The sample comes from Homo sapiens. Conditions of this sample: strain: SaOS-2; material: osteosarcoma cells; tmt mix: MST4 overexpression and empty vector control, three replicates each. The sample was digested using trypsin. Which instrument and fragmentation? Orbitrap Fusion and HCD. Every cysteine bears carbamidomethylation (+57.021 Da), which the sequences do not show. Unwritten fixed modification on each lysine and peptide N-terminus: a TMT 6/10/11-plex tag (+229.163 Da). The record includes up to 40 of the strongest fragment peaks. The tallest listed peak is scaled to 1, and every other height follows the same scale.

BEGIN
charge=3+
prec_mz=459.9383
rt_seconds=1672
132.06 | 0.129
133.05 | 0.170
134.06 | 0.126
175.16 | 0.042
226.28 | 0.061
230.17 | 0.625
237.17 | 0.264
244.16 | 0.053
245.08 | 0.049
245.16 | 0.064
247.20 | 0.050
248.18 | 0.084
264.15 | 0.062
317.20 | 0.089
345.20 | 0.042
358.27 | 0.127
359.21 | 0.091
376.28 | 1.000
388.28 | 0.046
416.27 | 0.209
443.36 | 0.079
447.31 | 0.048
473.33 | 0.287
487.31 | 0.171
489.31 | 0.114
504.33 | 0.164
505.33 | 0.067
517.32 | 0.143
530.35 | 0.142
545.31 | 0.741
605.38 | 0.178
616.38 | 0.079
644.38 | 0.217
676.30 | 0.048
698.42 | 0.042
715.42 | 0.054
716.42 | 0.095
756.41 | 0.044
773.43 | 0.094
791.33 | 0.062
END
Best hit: SVEVETQK (99%)
Modified residues: only the fixed ones
Formula: C54[13C]8H106N12[15N]2O20
Mass error: +1.0 ppm
Share of listed intensity explained: 64%
Bond coverage: 7 of 7
Species: Homo sapiens
Measured neutral mass: 1376.793 Da
Peak assignments:
m/z 376.28: y1
m/z 545.31: b3
m/z 230.17: tag ion
m/z 644.38: b4
m/z 416.27: b2
m/z 605.38: y3
m/z 487.31: y2-NH3
m/z 504.33: y2
m/z 517.32: a3
m/z 358.27: y1-H2O
m/z 716.42: y4-H2O
m/z 773.43: b5
m/z 317.20: b1
m/z 616.38: a4
m/z 244.16: y2-NH3^2
m/z 388.28: a2